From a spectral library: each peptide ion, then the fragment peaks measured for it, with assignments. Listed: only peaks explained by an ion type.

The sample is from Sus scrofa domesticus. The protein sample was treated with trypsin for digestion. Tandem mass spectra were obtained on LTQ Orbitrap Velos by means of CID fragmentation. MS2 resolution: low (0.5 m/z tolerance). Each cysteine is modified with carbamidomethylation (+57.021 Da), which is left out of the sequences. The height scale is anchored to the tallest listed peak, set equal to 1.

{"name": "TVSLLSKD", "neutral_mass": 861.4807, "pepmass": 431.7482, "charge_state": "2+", "mass": [134.08,173.09,183.12,201.20,262.16,288.18,349.32,462.35,662.47,663.55,729.51], "int": [0.039,0.485,0.041,0.195,0.031,0.060,0.041,0.161,1.000,0.408,0.238], "label": ["y1","a2","b2-H2O","b2","y2","b3","y3","y4","y6","y6 M+1","b7"]}
Assignment confidence: 0.99